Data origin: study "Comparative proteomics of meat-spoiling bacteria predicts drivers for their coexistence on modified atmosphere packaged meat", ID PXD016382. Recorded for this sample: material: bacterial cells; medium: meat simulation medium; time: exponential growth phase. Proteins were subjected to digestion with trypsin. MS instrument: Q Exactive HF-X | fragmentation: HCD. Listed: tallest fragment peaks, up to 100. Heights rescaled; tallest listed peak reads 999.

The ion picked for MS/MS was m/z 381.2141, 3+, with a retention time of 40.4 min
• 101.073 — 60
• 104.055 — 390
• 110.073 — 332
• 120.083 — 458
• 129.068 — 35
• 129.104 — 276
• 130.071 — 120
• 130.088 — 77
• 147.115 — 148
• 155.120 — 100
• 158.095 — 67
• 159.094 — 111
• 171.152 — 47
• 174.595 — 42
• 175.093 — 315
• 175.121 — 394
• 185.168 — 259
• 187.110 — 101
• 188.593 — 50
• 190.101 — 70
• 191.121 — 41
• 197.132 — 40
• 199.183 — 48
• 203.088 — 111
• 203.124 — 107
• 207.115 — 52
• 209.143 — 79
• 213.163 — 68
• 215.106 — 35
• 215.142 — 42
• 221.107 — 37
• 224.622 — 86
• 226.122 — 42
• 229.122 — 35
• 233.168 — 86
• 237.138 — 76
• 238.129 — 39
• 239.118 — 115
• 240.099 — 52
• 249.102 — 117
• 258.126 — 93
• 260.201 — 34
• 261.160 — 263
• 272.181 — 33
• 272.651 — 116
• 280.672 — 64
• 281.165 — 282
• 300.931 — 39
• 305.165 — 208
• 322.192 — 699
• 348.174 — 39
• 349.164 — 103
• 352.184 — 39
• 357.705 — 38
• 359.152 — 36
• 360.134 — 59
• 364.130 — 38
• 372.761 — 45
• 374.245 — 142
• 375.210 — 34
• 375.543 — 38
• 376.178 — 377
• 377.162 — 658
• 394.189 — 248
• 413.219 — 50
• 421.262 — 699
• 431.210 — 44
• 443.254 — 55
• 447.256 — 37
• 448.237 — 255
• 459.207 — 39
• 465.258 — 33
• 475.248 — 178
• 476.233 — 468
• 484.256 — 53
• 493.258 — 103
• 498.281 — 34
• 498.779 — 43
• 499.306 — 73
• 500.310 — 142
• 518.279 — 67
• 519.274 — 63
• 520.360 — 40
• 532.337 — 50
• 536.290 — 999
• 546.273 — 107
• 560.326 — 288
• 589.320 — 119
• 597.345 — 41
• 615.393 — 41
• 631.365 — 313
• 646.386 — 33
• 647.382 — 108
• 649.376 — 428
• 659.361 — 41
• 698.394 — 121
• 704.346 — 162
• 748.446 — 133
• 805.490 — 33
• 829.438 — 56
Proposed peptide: QQHVIDVFR
Confidence: secure
PTMs: none | Elemental formula: C51H80N16O14 | Calculated mass: 1140.6040 Da | Explained intensity: 60% | Backbone bonds with an ion: 7 of 8 | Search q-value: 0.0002 | Order not shown by the fragments: none
Labelled peaks: a1 at 101.07; immonium H at 110.07; immonium F at 120.08; y1-NH3 at 158.10; y1 at 175.12; internal VI-CO at 185.17; internal DV-CO at 187.11; b3-H2O^2 at 188.59; internal HV-CO at 209.14; internal VI at 213.16; internal DV at 215.11; internal ID at 229.12; internal HV at 237.14; b4-H2O^2 at 238.13; b2-H2O at 239.12; b2-NH3 at 240.10; y2-NH3 at 305.17; y2 at 322.19; b6-H2O^2 at 352.18; p-H2O^3 at 375.21; p-H2O^3 13C at 375.54; b3-H2O at 376.18; b3-NH3 at 377.16; b3 at 394.19; y3 at 421.26; y7^2 at 443.25; b4-H2O at 475.25; b4-NH3 at 476.23; b8^2 at 484.26; b4 at 493.26; y8-H2O^2 at 498.28; y8-NH3^2 at 498.78; y4-H2O at 518.28; y4 at 536.29; b5-NH3 at 589.32; y5-H2O at 631.37; y5 at 649.38; b6-NH3 at 704.35; y6 at 748.45